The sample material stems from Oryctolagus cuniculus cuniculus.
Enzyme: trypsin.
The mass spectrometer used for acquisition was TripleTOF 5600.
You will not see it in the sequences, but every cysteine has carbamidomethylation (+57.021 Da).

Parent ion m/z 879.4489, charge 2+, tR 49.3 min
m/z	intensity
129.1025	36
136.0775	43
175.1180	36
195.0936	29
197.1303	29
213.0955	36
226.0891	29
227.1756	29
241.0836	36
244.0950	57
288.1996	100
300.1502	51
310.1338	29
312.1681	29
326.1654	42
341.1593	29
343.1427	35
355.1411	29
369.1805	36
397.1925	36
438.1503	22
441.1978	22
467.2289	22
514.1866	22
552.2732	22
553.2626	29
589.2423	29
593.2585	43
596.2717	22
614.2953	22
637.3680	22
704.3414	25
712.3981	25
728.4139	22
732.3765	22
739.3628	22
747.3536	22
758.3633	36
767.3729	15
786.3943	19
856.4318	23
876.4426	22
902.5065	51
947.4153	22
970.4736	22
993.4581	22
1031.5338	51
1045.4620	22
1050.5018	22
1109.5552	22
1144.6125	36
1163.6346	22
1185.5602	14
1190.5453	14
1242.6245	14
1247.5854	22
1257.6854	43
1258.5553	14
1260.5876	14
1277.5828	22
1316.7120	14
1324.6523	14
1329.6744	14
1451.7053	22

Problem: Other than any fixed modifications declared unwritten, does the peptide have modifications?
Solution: No, none to report.

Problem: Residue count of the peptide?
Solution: 15 residues long.

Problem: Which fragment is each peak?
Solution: 175.1180: y1 +R | 288.1996: y2 +I | 732.3765: y6 | 902.5065: y8 +GI | 1031.5338: y9 +E | 1144.6125: y10 +L | 1257.6854: y11 +L | 244.0950: b2 +DQ | 596.2717: b5-H2O

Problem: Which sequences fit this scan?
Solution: DQEQLLEGISELDIR, 0.99

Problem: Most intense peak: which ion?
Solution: It is y2 at m/z 288.1996: the last 2 residues (IR), charge 1+.

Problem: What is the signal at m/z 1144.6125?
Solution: For m/z 1144.6125, the assignment is y10: the last 10 residues (LEGISELDIR), charge 1+.

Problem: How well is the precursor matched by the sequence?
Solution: Since the calculated m/z is 879.4494, the error works out to -0.6 ppm.

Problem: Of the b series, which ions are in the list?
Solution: b2.